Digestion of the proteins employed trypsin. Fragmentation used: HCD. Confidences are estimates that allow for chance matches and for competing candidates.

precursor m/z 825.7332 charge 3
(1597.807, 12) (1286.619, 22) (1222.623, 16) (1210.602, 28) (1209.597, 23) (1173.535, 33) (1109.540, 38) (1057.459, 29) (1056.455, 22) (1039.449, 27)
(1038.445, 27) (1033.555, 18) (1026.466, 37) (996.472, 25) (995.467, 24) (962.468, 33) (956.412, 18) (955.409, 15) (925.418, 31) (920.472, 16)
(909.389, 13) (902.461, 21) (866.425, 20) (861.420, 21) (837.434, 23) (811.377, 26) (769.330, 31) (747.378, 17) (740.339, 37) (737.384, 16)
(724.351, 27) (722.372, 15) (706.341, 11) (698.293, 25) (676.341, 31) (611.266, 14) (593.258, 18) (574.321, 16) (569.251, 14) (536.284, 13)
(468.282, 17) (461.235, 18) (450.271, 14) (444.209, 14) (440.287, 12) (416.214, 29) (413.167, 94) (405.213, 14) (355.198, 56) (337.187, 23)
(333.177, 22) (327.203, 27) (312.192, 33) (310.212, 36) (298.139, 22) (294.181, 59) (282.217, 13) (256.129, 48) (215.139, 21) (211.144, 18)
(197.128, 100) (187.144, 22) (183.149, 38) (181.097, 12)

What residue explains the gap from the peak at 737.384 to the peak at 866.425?
The spacing comes out at 129.041. That corresponds to glutamate (E), residue mass 129.043.

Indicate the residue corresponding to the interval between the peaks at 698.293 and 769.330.
The gap equals 71.037 and corresponds to alanine (A), which has a residue mass of 71.037.

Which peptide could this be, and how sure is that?
TMQAHEAWTPITLEEYLQADK (confidence 0.99)

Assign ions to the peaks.
mz,ion
333.18,y3
444.21,y4-NH3
461.24,y4
569.25,b5
574.32,y5
698.29,b6
737.38,y6
769.33,b7
866.43,y7
955.41,b8
956.41,b8+i
995.47,y8
996.47,y8+i
1038.45,b9-H2O
1039.45,b9-H2O+i
1056.46,b9
1057.46,b9+i
1209.60,y10
1210.60,y10+i
Another precursor seems to contribute: SAPVIPAEDPTLLFTNAGM(ox)NQFK, charge 3, m/z 826.42; its peaks: b3 256.13, y2 294.18, b4 355.20, b5 468.28, y4 536.28, y6 740.34, y7 811.38, y8 925.42, y9 1026.47, y10 1173.54, y11 1286.62, y14 1597.81